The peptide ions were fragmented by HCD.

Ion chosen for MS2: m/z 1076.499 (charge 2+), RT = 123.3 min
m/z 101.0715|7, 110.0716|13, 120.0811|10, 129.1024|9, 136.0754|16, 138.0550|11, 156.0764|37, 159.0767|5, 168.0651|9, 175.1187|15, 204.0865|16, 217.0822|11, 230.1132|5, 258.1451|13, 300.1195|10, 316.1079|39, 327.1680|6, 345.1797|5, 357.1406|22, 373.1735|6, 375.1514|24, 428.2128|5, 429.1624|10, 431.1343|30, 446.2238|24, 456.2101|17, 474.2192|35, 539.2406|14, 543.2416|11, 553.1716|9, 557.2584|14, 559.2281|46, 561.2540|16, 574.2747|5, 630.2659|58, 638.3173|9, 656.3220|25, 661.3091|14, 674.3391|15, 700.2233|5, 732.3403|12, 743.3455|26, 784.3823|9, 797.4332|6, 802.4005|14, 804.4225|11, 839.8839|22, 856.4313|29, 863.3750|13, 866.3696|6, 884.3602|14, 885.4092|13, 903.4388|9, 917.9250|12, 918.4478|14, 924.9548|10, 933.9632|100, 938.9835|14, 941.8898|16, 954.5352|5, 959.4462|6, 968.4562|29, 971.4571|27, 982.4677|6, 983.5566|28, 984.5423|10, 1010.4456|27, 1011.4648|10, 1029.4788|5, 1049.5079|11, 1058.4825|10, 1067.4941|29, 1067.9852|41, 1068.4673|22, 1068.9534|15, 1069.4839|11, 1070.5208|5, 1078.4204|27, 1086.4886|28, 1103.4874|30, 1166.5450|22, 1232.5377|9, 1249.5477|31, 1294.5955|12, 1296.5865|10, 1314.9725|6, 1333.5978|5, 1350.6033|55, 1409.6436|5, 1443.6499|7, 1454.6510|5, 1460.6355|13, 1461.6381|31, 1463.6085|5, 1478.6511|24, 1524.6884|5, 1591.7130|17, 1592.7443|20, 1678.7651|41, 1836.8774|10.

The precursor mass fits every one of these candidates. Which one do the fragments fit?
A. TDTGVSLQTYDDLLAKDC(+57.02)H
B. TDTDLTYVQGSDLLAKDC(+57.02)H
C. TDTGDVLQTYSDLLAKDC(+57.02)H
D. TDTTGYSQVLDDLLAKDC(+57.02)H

Candidate A. b and y ions with a match: 26 for A, 14 for B, 15 for C and 14 for D.

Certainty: 99%
Ion assignments: 101.0715 Q immonium; 110.0716 H immonium; 136.0754 Y immonium; 156.0764 y1; 159.0767 internal-TG; 217.0822 b2; 230.1132 internal-QT; 258.1451 internal-TGV; 300.1195 b3-H2O; 316.1079 y2; 357.1406 b4-H2O; 373.1735 internal-DTGV; 375.1514 b4; 431.1343 y3; 446.2238 a5; 456.2101 b5-H2O; 474.2192 b5; 543.2416 b6-H2O; 559.2281 y4; 561.2540 b6; 630.2659 y5; 656.3220 b7-H2O; 674.3391 b7; 743.3455 y6; 784.3823 b8-H2O; 802.4005 b8; 839.8839 y14²⁺; 856.4313 y7; 903.4388 b9; 917.9250 y16²⁺; 959.4462 y17-H2O²⁺; 968.4562 y17²⁺; 971.4571 y8; 1067.4941 p-H2O²⁺; 1067.9852 p-NH3²⁺; 1068.4673 y9-H2O; 1086.4886 y9; 1232.5377 y10-NH3; 1249.5477 y10; 1350.6033 y11; 1409.6436 b13; 1460.6355 y12-H2O; 1461.6381 y12-NH3; 1478.6511 y12; 1591.7130 y13; 1678.7651 y14; 1836.8774 b17